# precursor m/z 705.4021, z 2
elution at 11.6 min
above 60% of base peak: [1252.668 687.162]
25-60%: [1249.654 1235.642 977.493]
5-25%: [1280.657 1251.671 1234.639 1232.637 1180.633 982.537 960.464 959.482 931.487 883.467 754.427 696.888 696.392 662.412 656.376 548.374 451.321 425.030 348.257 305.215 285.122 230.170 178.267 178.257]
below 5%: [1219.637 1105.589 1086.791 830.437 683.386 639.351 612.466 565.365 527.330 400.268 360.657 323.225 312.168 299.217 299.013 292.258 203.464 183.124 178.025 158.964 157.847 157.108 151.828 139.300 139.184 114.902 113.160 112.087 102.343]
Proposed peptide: RATVVESSEK[TMTpro]
Assignment confidence: 85%
PTMs: a TMTpro tag on K10
Formula: C53[13C]7H105N15[15N]2O21
Mass error: +3.5 ppm
Explained intensity: 19%
Cleavages seen: 5 of 9
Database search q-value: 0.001
Species: Mus musculus
Stretches of unproven order: R1-V4
Assignments: 451.321 (y1 +K[TMTpro]); 754.427 (y4 +SSE); 883.467 (y5 +E); 982.537 (y6 +V); 527.330 (b5); 656.376 (b6 +E); 830.437 (b8 +SS); 959.482 (b9 +E); 312.168 (b3-NH3); 639.351 (b6-NH3); 931.487 (a9); 696.392 (p-H2O²⁺); 696.888 (p-NH3²⁺); 112.087 (immonium R-NH3); 305.215 (tag ion)

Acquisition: The sample is from Mus musculus. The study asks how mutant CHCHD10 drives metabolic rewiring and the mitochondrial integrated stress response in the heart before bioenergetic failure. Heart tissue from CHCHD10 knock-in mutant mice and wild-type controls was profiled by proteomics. Sample details: material: heart. Protease for the digest: trypsin. The instrument was Orbitrap Fusion Lumos, and the fragmentation method was HCD.